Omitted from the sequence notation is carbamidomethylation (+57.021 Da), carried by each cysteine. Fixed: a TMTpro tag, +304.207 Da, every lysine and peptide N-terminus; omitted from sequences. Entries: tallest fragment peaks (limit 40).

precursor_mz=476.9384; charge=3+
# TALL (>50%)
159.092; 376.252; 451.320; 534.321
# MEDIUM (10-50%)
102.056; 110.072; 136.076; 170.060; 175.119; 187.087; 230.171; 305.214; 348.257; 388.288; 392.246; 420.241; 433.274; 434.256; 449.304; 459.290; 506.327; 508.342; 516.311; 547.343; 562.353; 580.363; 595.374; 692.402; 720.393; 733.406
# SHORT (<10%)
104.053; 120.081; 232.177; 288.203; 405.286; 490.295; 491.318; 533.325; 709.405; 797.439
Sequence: AGTWEEK (99%)
PTMs: only the fixed ones
Molecular formula: C52[13C]14H103N11[15N]4O19
Calculated monoisotopic mass: 1427.7906 Da
Error: +2.0 ppm
Bond coverage: 6 of 6
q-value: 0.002
Residues the ladder does not order: none
Peak annotations: 102.06 [immonium E]; 159.09 [immonium W]; 305.21 [tag ion]; 348.26 [a1]; 376.25 [b1]; 433.27 [b2]; 451.32 [y1]; 506.33 [a3]; 516.31 [b3-H2O]; 534.32 [b3]; 562.35 [y2-H2O]; 580.36 [y2]; 709.41 [y3]

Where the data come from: The sample was sourced from Arabidopsis thaliana. Sample details: material: seedlings; medium: MS solid medium. Digested with trypsin. The instrument in this experiment was Q Exactive HF; ions were fragmented by HCD.